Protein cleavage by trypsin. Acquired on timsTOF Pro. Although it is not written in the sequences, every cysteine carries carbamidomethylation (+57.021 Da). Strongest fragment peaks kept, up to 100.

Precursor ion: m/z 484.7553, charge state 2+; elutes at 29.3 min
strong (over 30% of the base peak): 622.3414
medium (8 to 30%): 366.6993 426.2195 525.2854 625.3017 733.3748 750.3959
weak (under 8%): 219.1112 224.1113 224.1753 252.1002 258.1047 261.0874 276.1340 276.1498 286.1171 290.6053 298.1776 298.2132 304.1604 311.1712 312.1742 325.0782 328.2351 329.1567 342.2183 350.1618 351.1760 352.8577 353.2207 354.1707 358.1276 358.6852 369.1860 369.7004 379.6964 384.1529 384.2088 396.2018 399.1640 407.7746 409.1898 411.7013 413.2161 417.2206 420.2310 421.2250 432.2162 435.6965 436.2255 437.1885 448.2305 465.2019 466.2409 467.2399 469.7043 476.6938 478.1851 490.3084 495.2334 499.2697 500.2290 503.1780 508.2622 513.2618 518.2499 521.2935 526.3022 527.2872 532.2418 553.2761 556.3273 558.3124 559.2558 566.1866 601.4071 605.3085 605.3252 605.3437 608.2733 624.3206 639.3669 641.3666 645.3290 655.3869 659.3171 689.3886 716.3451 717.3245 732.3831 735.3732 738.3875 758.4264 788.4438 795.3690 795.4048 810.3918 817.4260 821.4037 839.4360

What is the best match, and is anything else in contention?
AFQPVNHR (high)

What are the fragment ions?
  622.3414 y5+
  750.3959 y6+
  733.3748 y6-NH3+
  525.2854 y4+
  426.2195 y3+
  605.3085 y5-NH3+
  409.1898 y3-NH3+
  508.2622 y4-NH3+
  312.1742 y2+
  311.1712 int(PVN)
  219.1112 b2+
  329.1567 b3-H2O+
  276.1340 int(FQ)
  448.2305 int(PVNH)
  351.1760 int(VNH)

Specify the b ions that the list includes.
b2.